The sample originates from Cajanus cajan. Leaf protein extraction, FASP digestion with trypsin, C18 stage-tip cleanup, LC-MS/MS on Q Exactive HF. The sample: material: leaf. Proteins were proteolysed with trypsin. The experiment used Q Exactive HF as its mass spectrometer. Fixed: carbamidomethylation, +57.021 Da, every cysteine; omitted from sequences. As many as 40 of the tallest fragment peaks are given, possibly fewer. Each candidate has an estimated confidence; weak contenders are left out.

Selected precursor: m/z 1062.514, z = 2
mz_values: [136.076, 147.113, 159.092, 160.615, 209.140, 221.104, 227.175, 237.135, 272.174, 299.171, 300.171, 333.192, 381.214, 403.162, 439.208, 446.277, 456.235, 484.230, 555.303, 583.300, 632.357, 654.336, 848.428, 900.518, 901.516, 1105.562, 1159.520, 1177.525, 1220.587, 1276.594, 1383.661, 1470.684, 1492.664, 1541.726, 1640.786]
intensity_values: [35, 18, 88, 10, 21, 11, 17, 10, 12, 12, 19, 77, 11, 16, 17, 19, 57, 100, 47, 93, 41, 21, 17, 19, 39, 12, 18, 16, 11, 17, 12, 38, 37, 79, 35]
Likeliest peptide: AFQHVASYDSAVSEWLWK
Confidence: 0.99
Elemental formula: C100H138N24O28; Intensity explained: 88%; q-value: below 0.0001; Neutral mass: 2123.013 Da
Matched peaks: 484.230: b4, 583.300: b5, 159.092: imm. W, 1541.726: y13, 333.192: y2, 456.235: a4, 555.303: a5, 632.357: y4, 1470.684: y12, 1492.664: b14, 136.076: imm. Y, 1640.786: y14, 209.140: internal-HV-CO, 654.336: b6, 300.171: internal-WL, 446.277: y3, 147.113: y1, 1159.520: b11-H2O, 1276.594: b12, 848.428: y6, 1177.525: b11, 403.162: internal-SEW, 272.174: internal-WL-CO, 1105.562: y9, 1383.661: y11, 1220.587: y10, 237.135: internal-HV